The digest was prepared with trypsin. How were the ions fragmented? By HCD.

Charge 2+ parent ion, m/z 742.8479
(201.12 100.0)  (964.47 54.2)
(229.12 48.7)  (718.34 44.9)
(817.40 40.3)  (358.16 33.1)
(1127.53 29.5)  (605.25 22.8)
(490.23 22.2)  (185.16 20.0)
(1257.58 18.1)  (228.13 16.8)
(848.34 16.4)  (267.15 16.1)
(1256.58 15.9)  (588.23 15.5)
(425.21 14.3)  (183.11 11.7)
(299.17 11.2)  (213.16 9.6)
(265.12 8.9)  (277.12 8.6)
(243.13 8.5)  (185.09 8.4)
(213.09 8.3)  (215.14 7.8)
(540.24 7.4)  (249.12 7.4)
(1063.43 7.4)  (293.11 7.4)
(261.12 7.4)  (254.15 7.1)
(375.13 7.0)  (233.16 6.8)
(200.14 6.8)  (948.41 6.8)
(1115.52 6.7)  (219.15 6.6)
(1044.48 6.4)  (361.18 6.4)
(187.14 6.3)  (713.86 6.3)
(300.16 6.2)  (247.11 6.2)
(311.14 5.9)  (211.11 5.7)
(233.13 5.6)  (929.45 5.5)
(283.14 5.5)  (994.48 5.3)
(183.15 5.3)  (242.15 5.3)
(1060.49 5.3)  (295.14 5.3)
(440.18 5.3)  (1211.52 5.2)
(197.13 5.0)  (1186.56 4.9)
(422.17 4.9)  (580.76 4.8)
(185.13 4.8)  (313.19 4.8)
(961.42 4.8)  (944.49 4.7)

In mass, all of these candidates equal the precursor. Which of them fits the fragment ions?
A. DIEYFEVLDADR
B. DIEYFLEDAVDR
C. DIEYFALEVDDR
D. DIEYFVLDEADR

Answer: D
The b and y ion matches total 7 for A, 6 for B, 6 for C and 10 for D.

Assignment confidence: 99%
Explained peaks: 185.16 is int(VL-CO) | 201.12 is a2 | 211.11 is b2-H2O | 213.16 is int(VL) | 215.14 is int(IE-CO) | 229.12 is b2 | 243.13 is int(IE) | 265.12 is int(EY-CO) | 283.14 is int(YF-CO) | 293.11 is int(EY) | 311.14 is int(YF) | 358.16 is b3 | 361.18 is y3 | 422.17 is int(EYF-H2O) | 440.18 is int(EYF) | 490.23 is y4 | 588.23 is y5-NH3 | 605.25 is y5 | 718.34 is y6 | 817.40 is y7 | 964.47 is y8 | 1127.53 is y9 | 1256.58 is y10 | 1257.58 is y10 M+1